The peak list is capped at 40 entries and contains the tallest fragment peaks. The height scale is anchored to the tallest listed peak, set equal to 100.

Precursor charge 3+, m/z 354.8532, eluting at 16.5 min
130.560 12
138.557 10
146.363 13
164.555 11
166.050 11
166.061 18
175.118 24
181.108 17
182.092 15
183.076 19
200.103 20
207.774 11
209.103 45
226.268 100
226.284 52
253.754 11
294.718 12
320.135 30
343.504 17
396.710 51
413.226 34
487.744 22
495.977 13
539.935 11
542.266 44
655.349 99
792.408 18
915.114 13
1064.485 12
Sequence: AQAHLEHTR, 0.99
Modified residues: none
Calculated mass: 1061.5366 Da
Error: +1.1 ppm
Bonds covered: 6 of 8
Protein: Signal recognition particle subunit SRP68 (CHLRE_06g267100v5, A0A2K3DN40)
Measured neutral mass: 1061.538 Da
Stretches of unproven order: A1-Q2, H7-T8
Fragment annotation: 175.118 [y1], 181.108 [AH-CO internal], 182.092 [b2-H2O], 183.076 [b2-NH3], 200.103 [b2], 209.103 [AH internal], 396.710 [y6^2+], 413.226 [y3], 487.744 [y8-NH3^2+], 542.266 [y4], 655.349 [y5], 792.408 [y6]

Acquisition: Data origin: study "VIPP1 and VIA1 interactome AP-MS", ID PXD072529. Species in the dataset: Synechocystis sp. PCC 6803 and Chlamydomonas reinhardtii. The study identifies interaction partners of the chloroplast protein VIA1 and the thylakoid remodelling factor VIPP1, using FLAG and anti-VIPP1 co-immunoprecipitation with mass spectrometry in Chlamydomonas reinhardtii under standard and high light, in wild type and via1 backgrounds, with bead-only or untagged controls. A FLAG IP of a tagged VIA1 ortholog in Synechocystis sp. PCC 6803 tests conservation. Digested with trypsin. Tandem mass spectra were obtained by HCD.